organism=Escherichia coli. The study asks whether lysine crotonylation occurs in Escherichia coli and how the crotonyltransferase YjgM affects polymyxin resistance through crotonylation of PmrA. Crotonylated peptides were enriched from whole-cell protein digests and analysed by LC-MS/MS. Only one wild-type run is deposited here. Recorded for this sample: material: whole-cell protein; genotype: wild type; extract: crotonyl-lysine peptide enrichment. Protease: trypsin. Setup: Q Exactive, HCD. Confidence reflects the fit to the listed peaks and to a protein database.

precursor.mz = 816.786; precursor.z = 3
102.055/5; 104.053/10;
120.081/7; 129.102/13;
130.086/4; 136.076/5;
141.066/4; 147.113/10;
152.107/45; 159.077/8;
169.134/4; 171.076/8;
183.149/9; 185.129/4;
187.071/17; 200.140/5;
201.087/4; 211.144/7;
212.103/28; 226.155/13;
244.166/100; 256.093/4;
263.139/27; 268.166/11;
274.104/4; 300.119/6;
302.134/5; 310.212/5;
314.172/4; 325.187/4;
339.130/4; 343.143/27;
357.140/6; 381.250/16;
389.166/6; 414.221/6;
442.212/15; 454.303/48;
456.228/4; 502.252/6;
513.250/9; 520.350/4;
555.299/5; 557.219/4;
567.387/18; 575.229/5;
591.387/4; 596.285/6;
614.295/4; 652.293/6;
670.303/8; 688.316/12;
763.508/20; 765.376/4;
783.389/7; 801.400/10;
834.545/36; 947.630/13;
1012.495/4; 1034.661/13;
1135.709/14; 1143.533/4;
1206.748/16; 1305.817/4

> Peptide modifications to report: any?
Yes, namely crotonylation on K18.

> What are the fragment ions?
244.166	y2
454.303	y4
834.545	y7
212.103	int. PN
343.143	int. PNM
763.508	y6
567.387	y5
187.071	b2
1206.748	y11
381.250	int. LAK(cr)
442.212	int. PNMV
1135.709	y10
129.102	y1-H2O
947.630	y8
1034.661	y9
226.155	y2-H2O
688.316	b7
268.166	int. AK(cr)
104.053	immonium M
801.400	b8
147.113	y1
513.250	int. PNMVA
183.149	int. LP-CO
159.077	a2
670.303	b7-H2O
211.144	int. LP
783.389	b8-H2O
357.140	b4-H2O
389.166	int. STEA
310.212	int. K(cr)L
102.055	immonium E
302.134	int. TEA
575.229	b6
256.093	b3-H2O
325.187	int. LPN
1305.817	y12
520.350	int. K(cr)LPI
185.129	int. AL
1143.533	b11
614.295	int. PNMVAT
1012.495	b10
274.104	b3
456.228	int. LPNM
314.172	int. EAL
201.087	int. EA
557.219	b6-H2O
130.086	y1-NH3

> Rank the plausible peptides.
GESTEALLPNMVATSLAK(cr)LPIPK
Certainty: 0.99
Other contenders: nothing close

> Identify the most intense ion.
Peak at m/z 244.166, assigned y2: the last 2 residues (PK), charge 1+.

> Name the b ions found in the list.
b2, b3, b6, b7, b8, b10 and b11.

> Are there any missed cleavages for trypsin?
None were missed.

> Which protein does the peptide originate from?
Glycine--tRNA ligase beta subunit (glyS, P67031), residues 124 to 146.